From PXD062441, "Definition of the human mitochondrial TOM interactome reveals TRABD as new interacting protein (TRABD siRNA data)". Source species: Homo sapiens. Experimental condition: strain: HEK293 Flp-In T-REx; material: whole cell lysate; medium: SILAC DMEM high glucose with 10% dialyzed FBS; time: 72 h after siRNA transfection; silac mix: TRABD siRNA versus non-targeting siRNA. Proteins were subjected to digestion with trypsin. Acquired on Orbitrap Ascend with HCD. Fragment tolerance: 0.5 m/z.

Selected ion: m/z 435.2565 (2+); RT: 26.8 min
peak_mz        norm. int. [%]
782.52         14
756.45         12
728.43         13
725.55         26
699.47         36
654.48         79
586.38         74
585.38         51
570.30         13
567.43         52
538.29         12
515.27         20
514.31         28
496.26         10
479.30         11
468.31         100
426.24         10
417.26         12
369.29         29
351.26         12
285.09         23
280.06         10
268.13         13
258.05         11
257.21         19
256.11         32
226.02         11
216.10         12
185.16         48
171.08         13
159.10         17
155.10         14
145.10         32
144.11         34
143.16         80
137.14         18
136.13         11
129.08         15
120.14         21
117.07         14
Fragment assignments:
185.16,y1 +R(+10)
369.29,y3 +AI
468.31,y4 +V
567.43,y5 +V
654.48,y6 +S
725.55,y7 +A
782.52,y8 +G
216.10,b3 +SGA
351.26,y3-H2O
285.09,b4-H2O
117.07,a2
426.24,precursor-H2O++
Proposed peptides:
1. SGASVVAIR(+10) - 0.99
PTMs: a heavy SILAC label on R9 | Molecular formula: C30[13C]6H66N8[15N]4O12 | Mass error: -2.5 ppm | Protein's organism: Homo sapiens | Stretches of unproven order: A7-I8